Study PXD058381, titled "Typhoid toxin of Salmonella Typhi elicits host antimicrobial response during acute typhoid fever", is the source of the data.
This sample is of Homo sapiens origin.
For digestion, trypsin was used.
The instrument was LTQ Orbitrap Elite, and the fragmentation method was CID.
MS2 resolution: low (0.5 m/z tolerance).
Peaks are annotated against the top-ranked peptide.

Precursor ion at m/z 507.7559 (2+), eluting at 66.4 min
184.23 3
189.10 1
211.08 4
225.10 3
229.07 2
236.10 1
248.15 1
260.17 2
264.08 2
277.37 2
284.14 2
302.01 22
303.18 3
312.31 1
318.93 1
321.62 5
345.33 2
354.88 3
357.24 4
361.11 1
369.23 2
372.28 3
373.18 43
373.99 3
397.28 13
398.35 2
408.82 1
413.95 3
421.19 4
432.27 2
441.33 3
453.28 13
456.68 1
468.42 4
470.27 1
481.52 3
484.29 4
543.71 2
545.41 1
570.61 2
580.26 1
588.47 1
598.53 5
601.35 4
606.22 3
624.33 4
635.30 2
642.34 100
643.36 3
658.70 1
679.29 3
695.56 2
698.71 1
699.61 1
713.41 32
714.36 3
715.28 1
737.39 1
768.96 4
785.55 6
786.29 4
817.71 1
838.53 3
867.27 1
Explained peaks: 303.18 [y3], 642.34 [y6], 321.62 [y6^2], 713.41 [y7], 357.24 [y7^2], 302.01 [b2], 373.18 [b3], 624.33 [y6-H2O], 284.14 [b2-H2O], 373.99 [b3 isotope], 643.36 [y6 isotope], 714.36 [y7 isotope]
Top hit: [Formyl]-C[Carbamidomethyl]LAPLEGAR (prob. 0.90)
Modifications: formylation on the N-terminus and carbamidomethylation on C1; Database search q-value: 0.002; Protein: Alpha-1B-glycoprotein (A1BG, P04217); Location: 325-333; Species: Homo sapiens; Observed mass: 1013.497 Da